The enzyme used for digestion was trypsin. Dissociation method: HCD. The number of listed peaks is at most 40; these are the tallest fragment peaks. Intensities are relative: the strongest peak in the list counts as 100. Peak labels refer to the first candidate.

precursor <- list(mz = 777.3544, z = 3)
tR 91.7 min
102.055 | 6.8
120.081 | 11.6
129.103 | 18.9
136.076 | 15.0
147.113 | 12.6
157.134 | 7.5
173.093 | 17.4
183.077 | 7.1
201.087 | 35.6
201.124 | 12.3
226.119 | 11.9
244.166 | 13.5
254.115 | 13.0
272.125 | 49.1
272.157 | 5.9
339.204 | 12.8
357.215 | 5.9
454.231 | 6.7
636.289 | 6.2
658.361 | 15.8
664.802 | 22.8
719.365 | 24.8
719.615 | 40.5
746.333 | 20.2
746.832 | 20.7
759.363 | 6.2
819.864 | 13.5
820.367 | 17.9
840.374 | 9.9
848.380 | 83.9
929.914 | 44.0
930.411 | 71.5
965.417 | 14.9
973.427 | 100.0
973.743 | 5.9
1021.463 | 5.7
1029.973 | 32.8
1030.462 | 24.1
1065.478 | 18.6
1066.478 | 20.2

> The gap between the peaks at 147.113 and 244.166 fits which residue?
The difference is 97.053, which corresponds to proline (P), residue mass 97.053.

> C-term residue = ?
K = lysine.

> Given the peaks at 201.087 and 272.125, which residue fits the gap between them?
The two peaks differ by 71.038; this matches alanine (A), residue mass 71.037.

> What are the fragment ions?
m/z 147.113: y1 +K
m/z 244.166: y2 +P
m/z 658.361: y7
m/z 636.289: y12^2
m/z 664.802: y13^2 +G
m/z 746.333: y14^2 +Y
m/z 819.864: y15^2 +F
m/z 848.380: y16^2 +G
m/z 929.914: y17^2 +Y
m/z 973.427: y18^2 +S
m/z 1029.973: y19^2 +L
m/z 1065.478: y20^2 +A
m/z 201.087: b2 +EA
m/z 272.125: b3 +A
m/z 129.103: y1-18
m/z 1021.463: y19-17^2
m/z 183.077: b2-18
m/z 254.115: b3-18
m/z 454.231: b5-18
m/z 102.055: a1
m/z 173.093: a2
m/z 201.124: internal-LS
m/z 120.081: immonium F
m/z 136.076: immonium Y
m/z 746.832: y14^2 iso1
m/z 820.367: y15^2 iso1
m/z 930.411: y17^2 iso1

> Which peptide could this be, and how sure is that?
EAALSYGFYGC[Carbamidomethyl]HC[Carbamidomethyl]GVGGRGSPK
Est. probability: 99%
Alternatives: -

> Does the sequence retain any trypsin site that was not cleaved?
1 found, after R18.